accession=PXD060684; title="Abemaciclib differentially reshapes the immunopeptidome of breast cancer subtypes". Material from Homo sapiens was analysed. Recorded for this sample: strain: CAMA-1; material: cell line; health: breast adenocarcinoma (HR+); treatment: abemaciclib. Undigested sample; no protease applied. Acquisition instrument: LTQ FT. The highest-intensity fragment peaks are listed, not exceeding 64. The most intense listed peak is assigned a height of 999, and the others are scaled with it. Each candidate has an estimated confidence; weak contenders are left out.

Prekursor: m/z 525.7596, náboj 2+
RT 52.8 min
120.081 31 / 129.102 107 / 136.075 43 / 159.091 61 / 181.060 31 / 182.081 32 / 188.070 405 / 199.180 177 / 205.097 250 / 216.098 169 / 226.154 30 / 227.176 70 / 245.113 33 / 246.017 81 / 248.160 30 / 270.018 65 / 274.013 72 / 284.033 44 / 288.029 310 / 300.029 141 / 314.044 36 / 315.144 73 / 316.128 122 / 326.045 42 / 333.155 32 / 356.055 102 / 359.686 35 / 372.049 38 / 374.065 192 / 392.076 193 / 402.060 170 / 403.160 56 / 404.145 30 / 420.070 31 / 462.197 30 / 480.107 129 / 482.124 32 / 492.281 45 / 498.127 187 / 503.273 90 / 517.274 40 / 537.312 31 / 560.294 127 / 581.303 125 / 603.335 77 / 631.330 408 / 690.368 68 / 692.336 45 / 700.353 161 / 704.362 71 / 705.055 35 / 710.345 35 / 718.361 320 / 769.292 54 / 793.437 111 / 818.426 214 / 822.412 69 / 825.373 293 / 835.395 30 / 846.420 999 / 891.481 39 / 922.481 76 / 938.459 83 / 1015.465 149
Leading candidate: RQFAGASQW
Match probability: 99%
Other candidates: none
PTMs: none
Elemental formula: C47H67N15O13
Monoisotopic mass: 1049.5043 Da
Error: +0.4 ppm
Backbone bonds with an ion: 5 of 8
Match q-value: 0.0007
From protein: Transcription factor Gibbin (AHDC1, Q5TGY3)
Position in protein: 1100-1108
Residues the ladder does not order: R1-A4
Peak identities: 120.081: F immonium | 159.091: W immonium | 205.097: y1 | 216.098: GAS internal | 315.144: y2-H2O | 316.128: y2-NH3 | 333.155: y2 | 359.686: b7(2+) | 403.160: y3-NH3 | 503.273: b4 | 560.294: b5 | 603.335: a6 | 631.330: b6 | 690.368: a7 | 700.353: b7-H2O | 718.361: b7 | 818.426: a8 | 846.420: b8